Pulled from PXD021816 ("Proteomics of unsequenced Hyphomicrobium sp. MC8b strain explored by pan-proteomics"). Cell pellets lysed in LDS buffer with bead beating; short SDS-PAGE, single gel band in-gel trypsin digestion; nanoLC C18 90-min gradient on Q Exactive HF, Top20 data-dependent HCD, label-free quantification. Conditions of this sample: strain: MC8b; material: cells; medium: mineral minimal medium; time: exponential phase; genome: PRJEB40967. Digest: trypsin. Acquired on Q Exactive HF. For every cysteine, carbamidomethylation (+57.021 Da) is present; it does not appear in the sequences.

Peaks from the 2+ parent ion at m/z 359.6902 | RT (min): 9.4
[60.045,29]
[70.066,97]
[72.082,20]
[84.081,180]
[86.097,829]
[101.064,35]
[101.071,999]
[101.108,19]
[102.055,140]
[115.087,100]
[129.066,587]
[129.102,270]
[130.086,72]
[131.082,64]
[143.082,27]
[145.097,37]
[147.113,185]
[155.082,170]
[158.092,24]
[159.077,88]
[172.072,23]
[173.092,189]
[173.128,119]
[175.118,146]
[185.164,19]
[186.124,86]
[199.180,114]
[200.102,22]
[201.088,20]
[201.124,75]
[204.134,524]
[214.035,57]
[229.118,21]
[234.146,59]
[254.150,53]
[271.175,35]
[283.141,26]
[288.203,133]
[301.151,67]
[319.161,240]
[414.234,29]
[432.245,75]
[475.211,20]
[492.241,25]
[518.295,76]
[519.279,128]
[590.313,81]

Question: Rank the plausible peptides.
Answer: GAASLDGK, 99%

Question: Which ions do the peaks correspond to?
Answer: 147.113 [y1], 204.134 [y2], 319.161 [y3], 432.245 [y4], 519.279 [y5], 590.313 [y6], 129.066 [b2], 200.102 [b3], 129.102 [y1-H2O], 130.086 [y1-NH3], 186.124 [y2-H2O], 301.151 [y3-H2O], 414.234 [y4-H2O], 101.071 [a2], 115.087 [internal-AA-CO], 131.082 [internal-AS-CO], 143.082 [internal-AA], 159.077 [internal-AS], 173.128 [internal-SL-CO], 201.124 [internal-SL], 229.118 [internal-LD], 60.045 [Imm-S], 84.081 [Imm-K-NH3], 86.097 [Imm-L/I], 101.108 [Imm-K]

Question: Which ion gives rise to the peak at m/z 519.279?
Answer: The peak at m/z 519.279 is the ion y5, which here means the last 5 residues (SLDGK), charge 1+.

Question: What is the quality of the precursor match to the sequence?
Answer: The calculated m/z comes out at 359.6901, for an error of +0.2 ppm.

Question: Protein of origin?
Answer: Beta-methylmalyl-CoA/L-malyl-CoA lyase (SAMN04488557_3113, A0A1I7NRV7, Hyphomicrobium facile), residues 282 to 289 (shared; other genes: 1).